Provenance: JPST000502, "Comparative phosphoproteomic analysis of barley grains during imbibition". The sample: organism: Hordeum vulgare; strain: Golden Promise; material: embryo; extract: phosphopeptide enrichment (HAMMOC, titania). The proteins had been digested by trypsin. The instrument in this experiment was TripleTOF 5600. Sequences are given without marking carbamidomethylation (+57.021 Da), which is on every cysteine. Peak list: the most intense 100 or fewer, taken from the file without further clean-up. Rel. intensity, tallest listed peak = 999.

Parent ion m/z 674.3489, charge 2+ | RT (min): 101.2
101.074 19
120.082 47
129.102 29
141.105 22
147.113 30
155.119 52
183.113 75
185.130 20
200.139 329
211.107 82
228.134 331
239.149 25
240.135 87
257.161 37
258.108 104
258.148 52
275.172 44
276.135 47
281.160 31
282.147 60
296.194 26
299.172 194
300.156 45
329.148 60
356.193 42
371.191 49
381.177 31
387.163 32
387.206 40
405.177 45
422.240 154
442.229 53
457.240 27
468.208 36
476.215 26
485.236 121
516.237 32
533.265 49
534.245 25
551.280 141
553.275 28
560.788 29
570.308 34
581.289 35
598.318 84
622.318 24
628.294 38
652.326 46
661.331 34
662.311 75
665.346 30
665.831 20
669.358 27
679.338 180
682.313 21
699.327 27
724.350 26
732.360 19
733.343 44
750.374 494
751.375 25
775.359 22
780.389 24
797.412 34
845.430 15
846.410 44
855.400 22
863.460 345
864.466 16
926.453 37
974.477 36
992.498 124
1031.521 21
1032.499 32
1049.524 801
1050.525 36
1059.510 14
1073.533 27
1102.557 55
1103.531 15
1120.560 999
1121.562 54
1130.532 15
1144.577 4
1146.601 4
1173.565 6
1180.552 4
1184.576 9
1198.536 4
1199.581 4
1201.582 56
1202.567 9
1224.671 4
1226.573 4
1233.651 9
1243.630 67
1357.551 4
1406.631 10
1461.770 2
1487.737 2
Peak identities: 147.113 (y1), 275.172 (y2), 422.240 (y3), 551.280 (y4), 679.338 (y5), 750.374 (y6), 863.460 (y7), 992.498 (y8), 1049.524 (y9), 1120.560 (y10), 560.788 (y10(2+)), 1233.651 (y11), 228.134 (b2), 299.172 (b3), 356.193 (b4), 485.236 (b5), 598.318 (b6), 669.358 (b7), 797.412 (b8), 926.453 (b9), 1073.533 (b10), 1201.582 (b11), 129.102 (y1-H2O), 257.161 (y2-H2O), 258.148 (y2-NH3), 533.265 (y4-H2O), 661.331 (y5-H2O), 662.311 (y5-NH3), 732.360 (y6-H2O), 733.343 (y6-NH3), 974.477 (y8-H2O), 1031.521 (y9-H2O), 1032.499 (y9-NH3), 1102.557 (y10-H2O), 1103.531 (y10-NH3), 211.107 (b2-NH3), 281.160 (b3-H2O), 282.147 (b3-NH3), 468.208 (b5-NH3), 581.289 (b6-NH3), 652.326 (b7-NH3), 780.389 (b8-NH3), 200.139 (a2), 457.240 (a5), 665.346 (parent-H2O(2+)), 665.831 (parent-NH3(2+)), 185.130 (LA internal), 258.108 (QE internal), 276.135 (FQ internal), 300.156 (GEI internal), 329.148 (AQE internal), 371.191 (LAGE internal), 387.163 (QEF-H2O internal), 405.177 (QEF internal), 442.229 (EIAQ internal), 476.215 (AQEF internal), 120.082 (imm. F), 751.375 (y6 M+1), 864.466 (y7 M+1), 1050.525 (y9 M+1), 1121.562 (y10 M+1)
Likeliest peptide: NLAGEIAQEFQK
Chance of being right: 99%
Competing matches: n/a
PTMs: none
Calculated monoisotopic mass: 1346.6830 Da
Intensity explained: 87%
Cleavages seen: 11 of 11
Order not shown by the fragments: none